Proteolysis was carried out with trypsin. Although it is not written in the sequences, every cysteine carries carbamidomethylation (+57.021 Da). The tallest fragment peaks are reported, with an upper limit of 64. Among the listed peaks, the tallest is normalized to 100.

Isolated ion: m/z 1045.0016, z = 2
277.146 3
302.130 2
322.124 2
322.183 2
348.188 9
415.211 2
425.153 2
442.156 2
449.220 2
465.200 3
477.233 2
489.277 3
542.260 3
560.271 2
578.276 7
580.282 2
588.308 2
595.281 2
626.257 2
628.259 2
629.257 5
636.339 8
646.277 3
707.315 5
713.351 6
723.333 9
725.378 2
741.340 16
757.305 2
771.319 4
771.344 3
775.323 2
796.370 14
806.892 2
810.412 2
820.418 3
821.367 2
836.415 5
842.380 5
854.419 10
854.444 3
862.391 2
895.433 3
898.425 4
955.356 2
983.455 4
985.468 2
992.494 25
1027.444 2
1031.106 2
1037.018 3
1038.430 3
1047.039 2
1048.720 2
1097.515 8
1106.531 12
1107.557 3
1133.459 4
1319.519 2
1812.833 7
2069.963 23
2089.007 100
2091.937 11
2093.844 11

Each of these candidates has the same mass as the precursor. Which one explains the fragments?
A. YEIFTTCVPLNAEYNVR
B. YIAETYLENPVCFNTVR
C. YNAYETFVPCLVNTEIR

B. Tally of matched b and y ions: 0 for A, 15 for B and 0 for C.

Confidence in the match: 0.99
What each peak is:
m/z 302.130: int(AET)
m/z 348.188: b3
m/z 477.233: b4
m/z 489.277: y4
m/z 560.271: b5-18
m/z 578.276: b5
m/z 636.339: y5
m/z 723.333: b6-18
m/z 741.340: b6
m/z 796.370: y6
m/z 806.892: y13(2+)
m/z 836.415: b7-18
m/z 854.419: b7
m/z 862.391: y14-18(2+)
m/z 895.433: y7
m/z 898.425: y15-17(2+)
m/z 983.455: b8
m/z 992.494: y8
m/z 1097.515: b9
m/z 1106.531: y9
m/z 1812.833: y15